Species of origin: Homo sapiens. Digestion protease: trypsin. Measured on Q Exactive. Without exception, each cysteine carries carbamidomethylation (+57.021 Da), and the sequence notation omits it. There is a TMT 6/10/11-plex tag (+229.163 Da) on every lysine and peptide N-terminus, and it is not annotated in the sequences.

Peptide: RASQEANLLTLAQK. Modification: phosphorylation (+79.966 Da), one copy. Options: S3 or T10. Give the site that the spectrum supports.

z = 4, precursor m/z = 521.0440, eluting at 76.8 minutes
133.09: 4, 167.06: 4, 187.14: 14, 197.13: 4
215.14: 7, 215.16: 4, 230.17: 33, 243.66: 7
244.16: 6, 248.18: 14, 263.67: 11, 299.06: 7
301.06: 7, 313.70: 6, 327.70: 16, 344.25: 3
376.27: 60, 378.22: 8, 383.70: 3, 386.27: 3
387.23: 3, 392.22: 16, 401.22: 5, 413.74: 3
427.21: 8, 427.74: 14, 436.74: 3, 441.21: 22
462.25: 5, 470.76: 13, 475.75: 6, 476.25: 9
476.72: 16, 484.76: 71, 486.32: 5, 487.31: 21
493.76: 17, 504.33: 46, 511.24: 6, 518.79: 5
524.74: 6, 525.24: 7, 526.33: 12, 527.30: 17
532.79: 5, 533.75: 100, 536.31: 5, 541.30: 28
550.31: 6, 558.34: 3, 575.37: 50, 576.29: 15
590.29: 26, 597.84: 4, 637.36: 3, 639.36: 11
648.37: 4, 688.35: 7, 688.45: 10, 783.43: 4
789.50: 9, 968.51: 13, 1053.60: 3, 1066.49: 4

The peptide is RAS(+79.97)QEANLLTLAQK; the site is S3. The signal assigned to b5^2 at 441.21, b7^2 at 533.75 and b8^2 at 590.29 is compatible with S3 and not with T10.

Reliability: almost certain, 99%
Ion assignments:
m/z 376.27: y1
m/z 504.33: y2
m/z 575.37: y3
m/z 688.45: y4
m/z 789.50: y5
m/z 386.27: b1
m/z 441.21: b5^2
m/z 476.72: b6^2
m/z 1066.49: b7
m/z 533.75: b7^2
m/z 590.29: b8^2
m/z 486.32: y2-H2O
m/z 487.31: y2-NH3
m/z 244.16: y2-NH3^2
m/z 558.34: y3-NH3
m/z 526.33: b3-H3PO4
m/z 263.67: b3-H3PO4^2
m/z 327.70: b4-H3PO4^2
m/z 783.43: b5-H3PO4
m/z 392.22: b5-H3PO4^2
m/z 427.74: b6-H3PO4^2
m/z 968.51: b7-H3PO4
m/z 484.76: b7-H3PO4^2
m/z 524.74: b7-H2O^2
m/z 525.24: b7-NH3^2
m/z 541.30: b8-H3PO4^2
m/z 597.84: b9-H3PO4^2
m/z 648.37: b10-H3PO4^2
m/z 688.35: b10-H2O^2
m/z 187.14: int LT-CO
m/z 197.13: int LT-H2O
m/z 215.14: int LT
m/z 230.17: intact tag